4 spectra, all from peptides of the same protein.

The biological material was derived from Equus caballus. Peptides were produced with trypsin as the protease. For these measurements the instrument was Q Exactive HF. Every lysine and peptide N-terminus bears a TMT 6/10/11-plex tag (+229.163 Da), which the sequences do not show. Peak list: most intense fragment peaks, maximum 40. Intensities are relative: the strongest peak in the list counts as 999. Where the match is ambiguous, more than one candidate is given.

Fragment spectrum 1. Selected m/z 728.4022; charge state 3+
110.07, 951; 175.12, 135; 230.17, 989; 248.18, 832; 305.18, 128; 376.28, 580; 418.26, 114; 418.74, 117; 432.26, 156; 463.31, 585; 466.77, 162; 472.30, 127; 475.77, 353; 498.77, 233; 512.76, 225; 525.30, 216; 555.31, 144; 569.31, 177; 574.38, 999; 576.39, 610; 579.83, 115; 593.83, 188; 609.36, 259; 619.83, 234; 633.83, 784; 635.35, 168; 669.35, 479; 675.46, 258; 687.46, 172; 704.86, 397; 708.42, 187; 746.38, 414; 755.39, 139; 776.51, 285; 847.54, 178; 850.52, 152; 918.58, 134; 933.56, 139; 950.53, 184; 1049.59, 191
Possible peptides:
1. ELHVQNVHM[Oxidation]YLPTK	99%
Marked peaks:
110.07,imm(H)
230.17,cleaved tag
305.18,b3²⁺
376.28,y1
418.74,b5²⁺
472.30,b2
475.77,b6²⁺
525.30,b7²⁺
574.38,y3
593.83,b8²⁺
609.36,b3
687.46,y4
708.42,b4
850.52,y5
933.56,y6-CH4SO
950.53,b6
1049.59,b7

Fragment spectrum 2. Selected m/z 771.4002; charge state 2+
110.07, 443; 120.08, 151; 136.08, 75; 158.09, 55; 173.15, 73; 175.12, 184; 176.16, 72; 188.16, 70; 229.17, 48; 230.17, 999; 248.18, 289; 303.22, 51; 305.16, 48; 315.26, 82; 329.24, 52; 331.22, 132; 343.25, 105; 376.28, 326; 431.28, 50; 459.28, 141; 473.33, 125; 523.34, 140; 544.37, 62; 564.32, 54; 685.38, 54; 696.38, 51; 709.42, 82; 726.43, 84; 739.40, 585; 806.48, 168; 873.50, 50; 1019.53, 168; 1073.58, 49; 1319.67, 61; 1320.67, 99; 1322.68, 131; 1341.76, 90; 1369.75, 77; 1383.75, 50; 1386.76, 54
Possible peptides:
1. TQPGLFAEM[Oxidation]FR	99%
Marked peaks:
120.08,imm(F)
158.09,y1-NH3
175.12,y1
230.17,cleaved tag
303.22,a1
305.16,y2-NH3
331.22,b1
431.28,a2
459.28,b2
726.43,b5
739.40,precursor-CH4SO²⁺
873.50,b6
1019.53,y9-CH4SO
1073.58,b8

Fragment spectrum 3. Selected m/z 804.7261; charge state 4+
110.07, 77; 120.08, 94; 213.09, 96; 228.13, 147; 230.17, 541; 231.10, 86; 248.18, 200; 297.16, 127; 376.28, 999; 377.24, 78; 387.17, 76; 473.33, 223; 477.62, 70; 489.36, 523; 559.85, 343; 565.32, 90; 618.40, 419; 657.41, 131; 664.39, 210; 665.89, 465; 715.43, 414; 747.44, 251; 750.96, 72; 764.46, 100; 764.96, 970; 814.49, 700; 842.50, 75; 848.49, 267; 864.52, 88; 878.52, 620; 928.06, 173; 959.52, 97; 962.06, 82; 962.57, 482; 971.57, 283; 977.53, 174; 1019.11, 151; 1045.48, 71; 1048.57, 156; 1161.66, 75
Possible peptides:
1. FSTVPKPDVVVQVSILAETEEIK	99%
Marked peaks:
120.08,imm(F)
213.09,PD internal
228.13,VQ internal
230.17,cleaved tag
231.10,ET internal
376.28,y1
377.24,b1
489.36,y2
559.85,b6²⁺
565.32,b3
618.40,y3
664.39,b4
665.89,b8²⁺
715.43,b9²⁺
747.44,y4
764.96,b10²⁺
814.49,b11²⁺
848.49,y5
878.52,b12²⁺
928.06,b13²⁺
959.52,y6-H2O
962.57,b14-H2O²⁺
971.57,b14²⁺
977.53,y6
1019.11,b15-H2O²⁺
1048.57,y7
1161.66,y8

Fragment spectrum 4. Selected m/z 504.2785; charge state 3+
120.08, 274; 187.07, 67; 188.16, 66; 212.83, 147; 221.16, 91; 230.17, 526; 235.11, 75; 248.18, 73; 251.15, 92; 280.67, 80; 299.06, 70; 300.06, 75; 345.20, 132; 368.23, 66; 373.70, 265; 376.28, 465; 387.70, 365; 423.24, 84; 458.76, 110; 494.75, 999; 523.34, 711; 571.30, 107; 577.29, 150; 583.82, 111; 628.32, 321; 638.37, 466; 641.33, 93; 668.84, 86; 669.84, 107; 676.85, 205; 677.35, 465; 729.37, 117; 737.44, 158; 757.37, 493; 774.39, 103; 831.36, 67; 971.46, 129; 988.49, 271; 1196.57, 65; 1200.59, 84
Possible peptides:
1. DRSGEVDFK	99%
Marked peaks:
120.08,imm(F)
187.07,GE internal
230.17,cleaved tag
251.15,b2²⁺
345.20,b1
376.28,y1
387.70,b5²⁺
494.75,b7²⁺
523.34,y2
571.30,b3-NH3
583.82,y8²⁺
628.32,b4-NH3
638.37,y3
737.44,y4
757.37,b5-NH3
774.39,b5
971.46,b7-NH3
988.49,b7

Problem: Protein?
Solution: Phosphorylase b kinase regulatory subunit (PHKA1, A0A3Q2IC82).

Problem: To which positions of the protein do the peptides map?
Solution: FSTVPKPDVVVQVSILAETEEIK (430-452), ELHVQNVHMYLPTK (708-721), DRSGEVDFK (756-764), TQPGLFAEMFR (907-917).

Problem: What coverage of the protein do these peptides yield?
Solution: The protein has 1223 residues and they cover 57 of them (5%).